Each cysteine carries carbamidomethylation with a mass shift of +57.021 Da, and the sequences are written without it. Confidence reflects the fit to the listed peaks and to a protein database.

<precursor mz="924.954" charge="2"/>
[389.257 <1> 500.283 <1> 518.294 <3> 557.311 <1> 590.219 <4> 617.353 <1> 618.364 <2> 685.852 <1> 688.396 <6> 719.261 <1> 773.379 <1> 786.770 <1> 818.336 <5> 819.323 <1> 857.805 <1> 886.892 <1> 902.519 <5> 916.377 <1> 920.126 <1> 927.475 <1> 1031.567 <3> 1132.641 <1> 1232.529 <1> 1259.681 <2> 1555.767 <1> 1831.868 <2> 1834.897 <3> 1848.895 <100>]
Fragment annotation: {"389.257": "y3", "500.283": "y4-H2O", "518.294": "y4", "557.311": "y9-NH3^2", "590.219": "b5", "617.353": "y5", "685.852": "y11-H2O^2", "688.396": "y6", "719.261": "b6", "818.336": "b7", "902.519": "y7", "1031.567": "y8", "1232.529": "b10", "1259.681": "y10", "1848.895": "precursor"}
Interpretation: VCNSEEVEK(+86.04)AVETIR
Estimated probability: 90%
Modifications: hydroxyisobutyrylation on K9
Theoretical neutral mass: 1847.8935 Da
Intensity explained: 88%
Backbone bonds with an ion: 8 of 14
Peptide ends: one end was not made by the enzyme

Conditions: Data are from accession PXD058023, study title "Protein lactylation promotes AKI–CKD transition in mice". The sample derives from Mus musculus. Sample conditions: material: kidney. Proteins were digested with trypsin. MS/MS acquired on timsTOF Pro. Note that fragments of known charge are reported as if singly charged.